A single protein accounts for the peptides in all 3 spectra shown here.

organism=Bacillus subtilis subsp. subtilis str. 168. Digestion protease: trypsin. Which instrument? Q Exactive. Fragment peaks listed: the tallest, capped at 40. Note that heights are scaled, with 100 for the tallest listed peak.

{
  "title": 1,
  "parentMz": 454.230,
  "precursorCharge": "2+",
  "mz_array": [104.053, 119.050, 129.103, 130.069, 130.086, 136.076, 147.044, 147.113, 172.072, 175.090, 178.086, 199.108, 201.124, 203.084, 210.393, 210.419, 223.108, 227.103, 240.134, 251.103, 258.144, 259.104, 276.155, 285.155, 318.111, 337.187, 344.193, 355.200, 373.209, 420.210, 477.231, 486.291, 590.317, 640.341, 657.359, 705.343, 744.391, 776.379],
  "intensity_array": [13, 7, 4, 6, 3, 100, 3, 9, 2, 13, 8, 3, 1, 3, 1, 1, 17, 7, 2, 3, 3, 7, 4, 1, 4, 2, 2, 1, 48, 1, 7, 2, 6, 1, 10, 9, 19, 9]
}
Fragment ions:
- 147.113: y(1) +K
- 276.155: y(2) +E
- 373.209: y(3) +P
- 486.291: y(4) +I
- 657.359: y(6) +GN
- 744.391: y(7) +S
- 251.103: b(2) +YS
- 129.103: y(1)-H2O
- 130.086: y(1)-NH3
- 258.144: y(2)-H2O
- 355.200: y(3)-H2O
- 223.108: a(2)
- 172.072: int GN
- 199.108: int PE-CO
- 227.103: int PE
- 259.104: int SGN
- 285.155: int GNI
- 136.076: imm Y
Top candidate: YSGNIPEK (0.99)

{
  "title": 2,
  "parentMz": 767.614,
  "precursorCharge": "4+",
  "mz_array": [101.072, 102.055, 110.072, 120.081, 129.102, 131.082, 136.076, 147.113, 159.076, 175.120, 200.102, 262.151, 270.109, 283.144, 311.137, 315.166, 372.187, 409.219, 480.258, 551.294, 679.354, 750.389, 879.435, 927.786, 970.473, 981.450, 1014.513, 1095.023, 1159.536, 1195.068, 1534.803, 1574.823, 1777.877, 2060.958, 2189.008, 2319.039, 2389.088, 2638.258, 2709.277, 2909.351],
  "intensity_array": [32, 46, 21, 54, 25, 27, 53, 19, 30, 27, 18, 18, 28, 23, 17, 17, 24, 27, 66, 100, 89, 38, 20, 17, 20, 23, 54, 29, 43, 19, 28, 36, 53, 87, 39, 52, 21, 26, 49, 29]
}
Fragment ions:
- 175.120: y(1) +R
- 262.151: y(2) +S
- 409.219: y(3) +F
- 480.258: y(4) +A
- 551.294: y(5) +A
- 679.354: y(6) +Q
- 750.389: y(7) +A
- 879.435: y(8) +E
- 1777.877: y(16)
- 2638.258: y(23)
- 2709.277: y(24) +A
- 2909.351: y(26) +EA
- 970.473: y(26)^3
- 159.076: b(2) +AS
- 1159.536: b(11)
- 981.450: b(18)^2
- 2060.958: b(19) +V
- 2189.008: b(20) +Q
- 1095.023: b(20)^2
- 2389.088: b(22) +EA
- 270.109: b(3)-H2O
- 131.082: a(2)
- 200.102: int AQ
- 101.072: imm Q
- 102.055: imm E
- 120.081: imm F
Top candidate: ASEAASRLDEEMSEIRGEVQEAQAAFSR (0.99)

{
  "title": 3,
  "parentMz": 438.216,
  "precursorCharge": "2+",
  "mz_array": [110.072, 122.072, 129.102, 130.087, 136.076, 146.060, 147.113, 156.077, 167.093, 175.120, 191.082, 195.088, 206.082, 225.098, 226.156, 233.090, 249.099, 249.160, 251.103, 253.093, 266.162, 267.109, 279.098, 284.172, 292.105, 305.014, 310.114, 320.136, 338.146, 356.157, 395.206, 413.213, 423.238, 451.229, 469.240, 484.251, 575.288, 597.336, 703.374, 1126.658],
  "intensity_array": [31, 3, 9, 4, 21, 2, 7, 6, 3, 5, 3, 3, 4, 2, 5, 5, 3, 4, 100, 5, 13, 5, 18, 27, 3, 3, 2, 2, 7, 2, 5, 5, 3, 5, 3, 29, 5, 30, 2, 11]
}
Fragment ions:
- 147.113: y(1) +K
- 284.172: y(2) +H
- 413.213: y(3) +E
- 484.251: y(4) +A
- 597.336: y(5) +I
- 279.098: b(2) +DY
- 129.102: y(1)-H2O
- 130.087: y(1)-NH3
- 266.162: y(2)-H2O
- 395.206: y(3)-H2O
- 356.157: b(6)-H2O^2
- 251.103: a(2)
- 249.099: int EH-H2O
- 267.109: int EH
- 320.136: int AEH-H2O
- 338.146: int AEH
- 451.229: int IAEH
- 110.072: imm H
- 136.076: imm Y
Top candidate: DYIAEHK (0.99)

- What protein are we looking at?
  GTP pyrophosphokinase YjbM (yjbM, O31611).

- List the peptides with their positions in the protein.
  DYIAEHK (106-112), YSGNIPEK (161-168), ASEAASRLDEEMSEIRGEVQEAQAAFSR (176-203).

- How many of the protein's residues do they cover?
  They account for 43 of the protein's 211 residues (20%).